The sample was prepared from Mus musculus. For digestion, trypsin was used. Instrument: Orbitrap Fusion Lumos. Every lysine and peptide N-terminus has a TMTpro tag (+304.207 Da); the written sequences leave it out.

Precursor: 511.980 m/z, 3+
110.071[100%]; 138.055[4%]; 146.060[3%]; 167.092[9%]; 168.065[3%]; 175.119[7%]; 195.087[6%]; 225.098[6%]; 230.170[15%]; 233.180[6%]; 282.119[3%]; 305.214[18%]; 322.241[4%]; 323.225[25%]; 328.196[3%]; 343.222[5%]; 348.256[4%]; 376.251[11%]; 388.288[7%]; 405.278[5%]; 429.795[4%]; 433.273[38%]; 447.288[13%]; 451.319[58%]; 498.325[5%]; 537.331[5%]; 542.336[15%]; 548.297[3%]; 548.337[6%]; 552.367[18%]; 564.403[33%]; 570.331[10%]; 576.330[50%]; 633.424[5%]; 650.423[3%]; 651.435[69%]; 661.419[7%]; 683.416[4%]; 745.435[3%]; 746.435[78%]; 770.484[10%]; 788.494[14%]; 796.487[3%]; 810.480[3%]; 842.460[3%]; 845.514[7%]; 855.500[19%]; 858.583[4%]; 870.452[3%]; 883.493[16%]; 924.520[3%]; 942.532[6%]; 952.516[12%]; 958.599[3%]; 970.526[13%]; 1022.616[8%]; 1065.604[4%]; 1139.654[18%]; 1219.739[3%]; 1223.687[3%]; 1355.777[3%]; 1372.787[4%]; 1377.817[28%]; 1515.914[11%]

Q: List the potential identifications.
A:
1) AAELGHSLK - very strong

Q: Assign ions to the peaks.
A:
- 110.071: immonium H
- 167.092: GH-CO internal
- 195.087: GH internal
- 225.098: HS internal
- 282.119: GHS internal
- 305.214: tag ion
- 348.256: a1
- 376.251: b1
- 447.288: b2
- 451.319: y1
- 548.337: a3
- 564.403: y2
- 576.330: b3
- 633.424: y3-H2O
- 651.435: y3
- 746.435: b5
- 770.484: y4-H2O
- 788.494: y4
- 845.514: y5
- 855.500: a6
- 883.493: b6
- 942.532: a7
- 952.516: b7-H2O
- 958.599: y6
- 970.526: b7
- 1065.604: b8-H2O

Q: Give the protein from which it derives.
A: GDP-Man:Man(3)GlcNAc(2)-PP-Dol alpha-1,2-mannosyltransferase (Alg11, Q3TZM9), residues 330 to 338.